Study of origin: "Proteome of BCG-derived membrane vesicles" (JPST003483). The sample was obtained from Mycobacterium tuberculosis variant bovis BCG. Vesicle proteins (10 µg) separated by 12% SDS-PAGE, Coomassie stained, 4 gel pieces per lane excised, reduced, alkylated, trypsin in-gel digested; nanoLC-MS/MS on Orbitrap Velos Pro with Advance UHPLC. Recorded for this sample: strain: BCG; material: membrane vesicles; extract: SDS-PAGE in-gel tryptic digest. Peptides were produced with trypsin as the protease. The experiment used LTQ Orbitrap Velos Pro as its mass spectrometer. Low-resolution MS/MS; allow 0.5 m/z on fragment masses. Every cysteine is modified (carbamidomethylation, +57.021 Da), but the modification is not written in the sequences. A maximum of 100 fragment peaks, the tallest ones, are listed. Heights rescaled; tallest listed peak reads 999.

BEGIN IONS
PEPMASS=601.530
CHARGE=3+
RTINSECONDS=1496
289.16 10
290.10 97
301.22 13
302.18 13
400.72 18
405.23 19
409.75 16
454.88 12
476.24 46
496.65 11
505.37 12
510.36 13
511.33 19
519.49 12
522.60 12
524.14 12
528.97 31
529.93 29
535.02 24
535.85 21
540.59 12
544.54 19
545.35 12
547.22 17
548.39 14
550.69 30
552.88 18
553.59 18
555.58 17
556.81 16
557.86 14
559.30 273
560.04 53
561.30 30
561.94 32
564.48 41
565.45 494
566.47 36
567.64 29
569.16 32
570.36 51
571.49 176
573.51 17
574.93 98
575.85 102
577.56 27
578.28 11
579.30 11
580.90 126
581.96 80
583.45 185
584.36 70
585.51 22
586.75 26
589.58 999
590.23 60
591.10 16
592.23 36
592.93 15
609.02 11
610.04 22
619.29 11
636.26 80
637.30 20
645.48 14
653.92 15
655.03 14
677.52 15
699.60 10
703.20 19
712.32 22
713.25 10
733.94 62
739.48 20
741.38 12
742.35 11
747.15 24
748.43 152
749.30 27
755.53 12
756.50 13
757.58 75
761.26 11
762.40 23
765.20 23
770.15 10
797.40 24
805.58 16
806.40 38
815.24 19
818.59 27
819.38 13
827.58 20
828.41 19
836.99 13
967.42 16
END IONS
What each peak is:
571.49	y_9-H2O 2+
748.43	b_12-H2O 2+ or y_12-H2O 2+
290.10	y_2 or b_2
636.26	y_5
476.24	y_4
569.16	b_4-H2O
765.20	y_6
637.30	y_5 iso1
Possible peptides:
#1 ECCHGDLLECADDR plus an iron(III) ion in place of three protons (+52.911 Da), site not determined (good)